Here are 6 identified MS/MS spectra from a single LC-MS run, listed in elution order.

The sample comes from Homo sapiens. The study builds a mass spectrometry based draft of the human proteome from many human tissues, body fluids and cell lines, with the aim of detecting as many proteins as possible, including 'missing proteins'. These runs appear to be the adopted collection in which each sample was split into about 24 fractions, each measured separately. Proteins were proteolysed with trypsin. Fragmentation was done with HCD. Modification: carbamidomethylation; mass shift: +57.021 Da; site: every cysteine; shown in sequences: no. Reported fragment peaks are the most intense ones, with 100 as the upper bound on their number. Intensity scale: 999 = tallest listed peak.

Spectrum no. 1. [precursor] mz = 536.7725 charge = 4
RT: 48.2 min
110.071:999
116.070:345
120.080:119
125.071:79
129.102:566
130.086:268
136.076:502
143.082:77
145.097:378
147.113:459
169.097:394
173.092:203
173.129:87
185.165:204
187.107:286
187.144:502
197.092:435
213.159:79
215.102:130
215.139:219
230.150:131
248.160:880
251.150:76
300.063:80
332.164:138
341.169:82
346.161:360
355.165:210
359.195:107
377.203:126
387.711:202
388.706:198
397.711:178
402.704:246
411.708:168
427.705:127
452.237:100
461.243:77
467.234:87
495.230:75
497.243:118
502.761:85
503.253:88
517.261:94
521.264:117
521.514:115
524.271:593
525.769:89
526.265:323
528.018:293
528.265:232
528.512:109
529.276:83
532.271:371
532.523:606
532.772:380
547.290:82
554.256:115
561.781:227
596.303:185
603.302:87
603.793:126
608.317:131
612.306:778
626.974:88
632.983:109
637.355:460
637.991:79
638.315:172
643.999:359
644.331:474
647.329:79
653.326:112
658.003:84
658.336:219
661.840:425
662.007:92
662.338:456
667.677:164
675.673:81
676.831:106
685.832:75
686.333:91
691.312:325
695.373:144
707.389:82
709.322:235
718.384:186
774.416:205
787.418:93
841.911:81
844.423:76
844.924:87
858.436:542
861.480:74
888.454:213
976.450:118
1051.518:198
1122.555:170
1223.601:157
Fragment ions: 110.071 immonium H, 116.070 a1, 120.080 immonium F, 129.102 y1-H2O, 130.086 y1-NH3, 136.076 immonium Y, 145.097 int(TA-CO), 147.113 y1, 173.092 int(TA), 185.165 int(LV-CO), 187.107 a2, 197.092 b2-H2O, 213.159 int(LV), 215.102 b2, 230.150 y2-H2O, 248.160 y2, 251.150 int(HL), 346.161 b6-H2O^2, 355.165 b6^2, 359.195 y3-H2O, 377.203 y3, 387.711 y6^2, 402.704 b7-H2O^2, 411.708 b7^2, 452.237 b8-H2O^2, 461.243 b8^2, 495.230 int(NKDH), 502.761 b9-H2O^2, 503.253 b13^3, 517.261 y8-H2O^2, 524.271 y4, 526.265 y8^2, 532.271 prec-H2O^4, 532.523 prec-NH3^4, 532.772 prec-NH3^4+i, 547.290 b10^2, 554.256 b5-H2O, 561.781 y9^2, 603.302 y10-H2O^2, 603.793 y10-NH3^2, 612.306 y10^2, 632.983 b16^3, 637.355 y5, 643.999 y16^3, 644.331 y16^3+i, 653.326 y11-NH3^2, 661.840 y11^2, 662.338 y11^2+i, 667.677 y17^3, 676.831 b12-H2O^2, 685.832 b12^2, 686.333 b12^2+i, 691.312 b6-H2O, 709.322 b6, 718.384 y12^2, 774.416 y6, 844.423 y14^2, 844.924 y14^2+i, 888.454 y7, 1051.518 y8, 1122.555 y9, 1223.601 y10
What it could be:
- [+42.0106]-TANKDHLVTAYNHLFETK (confidence 99%)
Neutral mass: 2143.061 Da

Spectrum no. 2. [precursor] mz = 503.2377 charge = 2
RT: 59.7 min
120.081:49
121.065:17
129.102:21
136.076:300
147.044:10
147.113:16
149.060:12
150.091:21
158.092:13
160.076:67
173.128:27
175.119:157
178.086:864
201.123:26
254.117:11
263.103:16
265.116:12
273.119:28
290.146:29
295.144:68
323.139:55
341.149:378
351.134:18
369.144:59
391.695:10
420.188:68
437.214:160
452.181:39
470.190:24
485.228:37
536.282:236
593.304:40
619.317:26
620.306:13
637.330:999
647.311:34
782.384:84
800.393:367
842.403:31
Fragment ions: 120.081 immonium F, 136.076 immonium Y, 158.092 y1-NH3, 173.128 int(TV-CO), 175.119 y1, 178.086 a1, 201.123 int(TV), 263.103 int(FD), 265.116 int(YT), 273.119 y2-NH3, 290.146 y2, 341.149 a2, 351.134 b2-H2O, 369.144 b2, 391.695 y6-H2O^2, 420.188 y3-NH3, 437.214 y3, 452.181 b3-H2O, 470.190 b3, 536.282 y4, 619.317 y5-H2O, 620.306 y5-NH3, 637.330 y5, 782.384 y6-H2O, 800.393 y6
What it could be:
- [+42.0106]-YYTVFDR (confidence 99%)
Neutral mass: 1004.461 Da

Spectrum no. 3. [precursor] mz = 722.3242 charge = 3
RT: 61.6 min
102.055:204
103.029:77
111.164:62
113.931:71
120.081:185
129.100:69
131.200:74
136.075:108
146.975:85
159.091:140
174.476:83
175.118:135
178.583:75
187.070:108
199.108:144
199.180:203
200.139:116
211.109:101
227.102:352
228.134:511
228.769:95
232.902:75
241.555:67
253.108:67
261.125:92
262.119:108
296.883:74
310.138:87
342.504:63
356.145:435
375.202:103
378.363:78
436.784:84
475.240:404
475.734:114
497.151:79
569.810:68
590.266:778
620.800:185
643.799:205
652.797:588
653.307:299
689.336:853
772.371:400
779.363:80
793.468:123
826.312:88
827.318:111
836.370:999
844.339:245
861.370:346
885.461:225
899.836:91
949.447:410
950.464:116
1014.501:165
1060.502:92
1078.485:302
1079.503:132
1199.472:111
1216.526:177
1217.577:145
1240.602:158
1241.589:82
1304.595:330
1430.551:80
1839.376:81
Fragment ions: 102.055 immonium E, 120.081 immonium F, 159.091 immonium W, 175.118 y1, 187.070 int(GE), 199.108 int(EP-CO), 200.139 a2, 211.109 b2-NH3, 227.102 int(EP), 228.134 b2, 261.125 int(LM[+15.9949]), 262.119 int(NF), 356.145 int(EPE), 375.202 b3, 475.240 y3, 590.266 y4, 620.800 y10-CH4SO^2, 643.799 y10-H2O^2, 652.797 y10^2, 689.336 y5, 772.371 y6-CH4SO, 836.370 y6, 844.339 b8-NH3, 861.370 b8, 885.461 y7-CH4SO, 949.447 y7, 1014.501 y8-CH4SO, 1060.502 y8-H2O, 1078.485 y8, 1199.472 b11-NH3, 1216.526 b11, 1240.602 y10-CH4SO, 1304.595 y10
What it could be:
- LNFNGEGEPEELM[+15.9949]VDNWR (confidence 99%)
Neutral mass: 2163.951 Da

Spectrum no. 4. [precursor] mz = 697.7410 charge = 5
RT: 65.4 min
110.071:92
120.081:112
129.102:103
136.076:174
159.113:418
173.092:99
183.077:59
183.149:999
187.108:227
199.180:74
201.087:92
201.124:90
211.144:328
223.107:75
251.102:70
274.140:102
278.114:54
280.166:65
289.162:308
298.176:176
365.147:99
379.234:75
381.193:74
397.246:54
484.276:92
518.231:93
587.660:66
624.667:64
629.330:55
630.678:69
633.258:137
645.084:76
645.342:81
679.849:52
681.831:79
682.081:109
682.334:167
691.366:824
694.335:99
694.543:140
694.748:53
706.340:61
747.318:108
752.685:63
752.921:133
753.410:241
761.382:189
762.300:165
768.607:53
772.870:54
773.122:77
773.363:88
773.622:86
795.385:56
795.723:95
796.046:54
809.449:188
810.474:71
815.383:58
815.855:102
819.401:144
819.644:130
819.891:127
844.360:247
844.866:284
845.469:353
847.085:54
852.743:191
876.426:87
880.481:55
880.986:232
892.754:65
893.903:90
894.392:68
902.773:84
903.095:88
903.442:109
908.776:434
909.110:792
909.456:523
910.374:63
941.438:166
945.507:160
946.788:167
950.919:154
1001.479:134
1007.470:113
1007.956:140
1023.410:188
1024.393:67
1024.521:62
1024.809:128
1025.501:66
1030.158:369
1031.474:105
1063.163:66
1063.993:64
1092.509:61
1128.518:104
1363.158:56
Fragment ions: 110.071 immonium H, 120.081 immonium F, 136.076 immonium Y, 159.113 int(SV-CO), 173.092 int(AT), 183.149 a2, 187.108 int(SV), 201.124 int(IS), 211.144 b2, 251.102 y4-NH3^2, 274.140 int(SVS), 278.114 int(YN), 280.166 b3-H2O, 289.162 y2, 298.176 b3, 365.147 int(SYN), 379.234 b4-H2O, 397.246 b4, 484.276 b5, 518.231 y4, 629.330 b6-H2O, 633.258 y5, 679.849 b13^2, 694.335 prec-NH3^5, 747.318 y12^2, 752.685 y19^3, 761.382 b7, 762.300 y6, 795.385 y20^3, 795.723 y20^3+i, 815.855 y13^2, 844.360 y14^2, 844.866 y14^2+i, 852.743 y22^3, 876.426 y23^3, 893.903 y15^2, 908.776 y24^3, 909.110 y24^3+i, 946.788 y25^3, 950.919 y16^2, 1007.470 y17^2, 1023.410 y8, 1030.158 y27^3, 1063.163 y28^3, 1063.993 y18^2, 1128.518 y19^2
What it could be:
- PISVSYNPATAKEIINVGHSFHVNFEDNDNR (confidence 99%)
Neutral mass: 3483.669 Da

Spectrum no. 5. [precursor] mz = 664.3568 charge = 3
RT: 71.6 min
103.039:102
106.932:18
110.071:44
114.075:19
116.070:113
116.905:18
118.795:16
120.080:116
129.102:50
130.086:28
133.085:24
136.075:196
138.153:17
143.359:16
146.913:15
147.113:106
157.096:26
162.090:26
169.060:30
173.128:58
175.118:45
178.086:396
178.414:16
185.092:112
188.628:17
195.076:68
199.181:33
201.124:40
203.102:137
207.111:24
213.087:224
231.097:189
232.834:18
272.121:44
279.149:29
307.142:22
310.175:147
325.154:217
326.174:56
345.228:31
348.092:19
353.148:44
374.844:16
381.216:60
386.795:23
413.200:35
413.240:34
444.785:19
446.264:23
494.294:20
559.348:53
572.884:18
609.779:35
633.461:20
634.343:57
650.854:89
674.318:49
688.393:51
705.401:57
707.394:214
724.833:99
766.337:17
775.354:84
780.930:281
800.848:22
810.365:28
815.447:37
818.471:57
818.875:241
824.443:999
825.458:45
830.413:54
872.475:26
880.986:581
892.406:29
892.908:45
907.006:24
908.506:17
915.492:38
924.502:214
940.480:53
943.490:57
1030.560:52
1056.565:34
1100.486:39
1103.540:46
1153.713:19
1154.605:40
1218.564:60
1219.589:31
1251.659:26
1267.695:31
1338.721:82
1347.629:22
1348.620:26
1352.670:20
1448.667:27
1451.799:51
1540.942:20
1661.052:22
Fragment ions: 116.070 a1, 120.080 immonium F, 129.102 y1-H2O, 130.086 y1-NH3, 136.075 immonium Y, 147.113 y1, 173.128 int(SL-CO), 201.124 int(SL), 203.102 a2, 213.087 b2-H2O, 231.097 b2, 310.175 y2, 326.174 b3-H2O, 381.216 y3, 413.200 b4-H2O, 494.294 y4, 650.854 y11^2, 705.401 y6, 707.394 y12^2, 780.930 y13^2, 815.447 y14-H2O^2, 818.471 y7, 824.443 y14^2, 872.475 y15-NH3^2, 880.986 y15^2, 915.492 y8-H2O, 924.502 y16^2, 943.490 b8-H2O, 1030.560 y9
What it could be:
- [+42.0106]-TSLSFLNRPDLPNLAYK (confidence 99%)
Neutral mass: 1990.049 Da

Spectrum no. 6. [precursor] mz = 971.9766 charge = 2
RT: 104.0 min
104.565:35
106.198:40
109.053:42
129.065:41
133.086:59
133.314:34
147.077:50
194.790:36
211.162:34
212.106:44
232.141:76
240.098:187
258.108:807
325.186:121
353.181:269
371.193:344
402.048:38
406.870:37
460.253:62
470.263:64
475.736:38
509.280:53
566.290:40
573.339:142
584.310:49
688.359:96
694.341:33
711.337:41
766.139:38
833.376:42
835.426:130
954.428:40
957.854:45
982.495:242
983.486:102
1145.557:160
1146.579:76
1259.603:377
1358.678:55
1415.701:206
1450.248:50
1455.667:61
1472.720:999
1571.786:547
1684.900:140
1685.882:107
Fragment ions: 232.141 y2, 240.098 b2-H2O, 258.108 b2, 353.181 b3-H2O, 371.193 b3, 460.253 y4, 470.263 b4, 509.280 b5-H2O, 566.290 b6-H2O, 573.339 y5, 584.310 b6, 688.359 y6, 835.426 y7, 982.495 y8, 1145.557 y9, 1259.603 y10, 1358.678 y11, 1415.701 y12, 1472.720 y13, 1571.786 y14
What it could be:
- EQIVGGVNYFFDIEVGR with an M+1 precursor (confidence 90%)
Neutral mass: 1941.939 Da (M+1 peak)